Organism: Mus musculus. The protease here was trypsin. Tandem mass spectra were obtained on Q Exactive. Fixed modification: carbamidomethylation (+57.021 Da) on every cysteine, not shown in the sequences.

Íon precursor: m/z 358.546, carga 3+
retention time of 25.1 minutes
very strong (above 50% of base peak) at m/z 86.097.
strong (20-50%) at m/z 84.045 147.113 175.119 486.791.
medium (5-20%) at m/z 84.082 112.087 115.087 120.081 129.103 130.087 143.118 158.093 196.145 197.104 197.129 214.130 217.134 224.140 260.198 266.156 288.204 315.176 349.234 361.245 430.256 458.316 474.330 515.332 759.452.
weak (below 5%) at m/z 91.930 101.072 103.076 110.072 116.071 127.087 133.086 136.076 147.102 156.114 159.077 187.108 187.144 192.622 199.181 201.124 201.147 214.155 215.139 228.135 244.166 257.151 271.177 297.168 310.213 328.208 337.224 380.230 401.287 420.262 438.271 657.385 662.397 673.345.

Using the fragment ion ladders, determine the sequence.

Precursor: m/z 358.546; charge: 3+; neutral mass: 1072.616 Da.

Beginning at water plus a proton (19.018), read the y ions from the C-terminus:
y1 175.119: +156.101 = R
y2 288.204: +113.085 = L/I
y3 401.287: +113.083 = L/I
y? 515.332: +114.045 = a mass that would fit N, or G + G
y? 662.397: +147.065 = F
y? 759.452: +97.055 = P
Remainder from the last y ion to MH+: 314.17 = a gap that may be K + W (this step gives no order)

With a proton (1.007) as the starting point, the b ladder from the N-terminus reads:
b2 159.077: +158.070 = a gap that may be A + S, or G + T (this step gives no order)
b3 315.176: +156.099 = R
b? 673.345: +358.169 = a stretch of undetermined residues
The gap from the last b ion to the whole peptide (MH+, less water) is 382.27, which corresponds to a stretch of undetermined residues

That gives [158.070 Da]RPF[114.045 Da]LLR; these steps do not settle the rest. L is written for L/I.

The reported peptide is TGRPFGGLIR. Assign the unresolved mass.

The gap of 158.070 is TG, calculated 158.069.
The gap of 114.045 is GG, calculated 114.043.
Whole peptide: calculated 1072.614 Da, measured 1072.616.

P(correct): 0.99
Fragment matches: 86.10 = immonium L/I; 486.79 = y9 2+; 175.12 = y1; 288.20 = y2; 515.33 = y5; 759.45 = y7; 120.08 = immonium F; 214.13 = int. GR; 112.09 = immonium R-NH3; 158.09 = b3 2+; 315.18 = b3; 662.40 = y6; 401.29 = y3; 380.23 = y7 2+; 271.18 = y2-NH3; 673.35 = b7; 201.15 = y3 2+; 297.17 = b3-H2O; 228.14 = int. GGL; 159.08 = b2